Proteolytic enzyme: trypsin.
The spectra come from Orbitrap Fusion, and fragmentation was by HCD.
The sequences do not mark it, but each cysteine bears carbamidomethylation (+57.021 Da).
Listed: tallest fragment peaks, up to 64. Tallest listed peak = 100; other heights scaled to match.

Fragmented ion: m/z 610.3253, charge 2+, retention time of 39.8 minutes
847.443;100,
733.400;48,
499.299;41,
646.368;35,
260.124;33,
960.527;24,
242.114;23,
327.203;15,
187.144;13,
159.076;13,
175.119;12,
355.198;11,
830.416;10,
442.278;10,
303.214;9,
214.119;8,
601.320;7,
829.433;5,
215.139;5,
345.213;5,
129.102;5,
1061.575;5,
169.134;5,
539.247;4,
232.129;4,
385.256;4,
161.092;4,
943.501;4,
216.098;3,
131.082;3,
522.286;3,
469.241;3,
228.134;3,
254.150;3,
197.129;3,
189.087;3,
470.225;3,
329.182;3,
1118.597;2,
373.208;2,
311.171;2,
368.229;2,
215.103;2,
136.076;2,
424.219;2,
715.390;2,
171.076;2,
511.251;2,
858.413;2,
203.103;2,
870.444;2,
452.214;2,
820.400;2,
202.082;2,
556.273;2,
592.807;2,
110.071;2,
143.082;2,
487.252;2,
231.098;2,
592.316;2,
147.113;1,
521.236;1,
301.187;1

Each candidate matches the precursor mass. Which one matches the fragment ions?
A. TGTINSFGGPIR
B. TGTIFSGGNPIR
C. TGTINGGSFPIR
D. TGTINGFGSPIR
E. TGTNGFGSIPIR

TGTINSFGGPIR (A).

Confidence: confident
Ion assignments:
175.119	y1
385.256	y3
442.278	y4
499.299	y5
646.368	y6
733.400	y7
847.443	y8
960.527	y9
1061.575	y10
1118.597	y11
159.076	b2
260.124	b3
373.208	b4
487.252	b5
368.229	y3-NH3
715.390	y7-H2O
829.433	y8-H2O
830.416	y8-NH3
943.501	y9-NH3
522.286	y10-H2O++
242.114	b3-H2O
355.198	b4-H2O
469.241	b5-H2O
470.225	b5-NH3
556.273	b6-H2O
131.082	a2
232.129	a3
345.213	a4
601.320	precursor-H2O++
187.144	int TI-CO
197.129	int TI-H2O
202.082	int NS
215.139	int TI
228.134	int IN
311.171	int TIN-H2O
329.182	int TIN